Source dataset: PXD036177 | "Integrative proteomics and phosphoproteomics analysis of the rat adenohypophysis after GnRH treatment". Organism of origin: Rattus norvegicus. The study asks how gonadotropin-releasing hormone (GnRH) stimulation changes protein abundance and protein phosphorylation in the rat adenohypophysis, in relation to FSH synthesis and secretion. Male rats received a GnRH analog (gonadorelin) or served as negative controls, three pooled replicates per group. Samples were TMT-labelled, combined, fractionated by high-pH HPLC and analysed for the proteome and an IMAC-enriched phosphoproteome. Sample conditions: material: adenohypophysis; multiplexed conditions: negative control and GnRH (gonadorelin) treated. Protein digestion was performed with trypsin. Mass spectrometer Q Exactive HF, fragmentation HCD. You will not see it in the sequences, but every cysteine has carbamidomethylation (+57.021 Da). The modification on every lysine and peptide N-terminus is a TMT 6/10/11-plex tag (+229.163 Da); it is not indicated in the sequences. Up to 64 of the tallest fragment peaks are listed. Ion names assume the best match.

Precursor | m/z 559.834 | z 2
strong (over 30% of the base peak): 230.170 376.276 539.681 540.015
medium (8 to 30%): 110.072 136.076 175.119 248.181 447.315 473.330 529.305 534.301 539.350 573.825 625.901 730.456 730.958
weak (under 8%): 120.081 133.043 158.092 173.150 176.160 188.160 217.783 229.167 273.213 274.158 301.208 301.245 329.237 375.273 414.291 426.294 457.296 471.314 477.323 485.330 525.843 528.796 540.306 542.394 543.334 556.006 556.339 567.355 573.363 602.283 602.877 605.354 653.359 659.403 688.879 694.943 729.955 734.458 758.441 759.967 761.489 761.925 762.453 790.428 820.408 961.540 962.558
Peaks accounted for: y1 at 175.119, y8 at 790.428, b1 at 329.237, b6 at 758.441, y1-NH3 at 158.092, a1 at 301.245, cleaved tag at 230.170
Likeliest peptide: VMAGAVVSR, low
Measured neutral mass: 1117.653 Da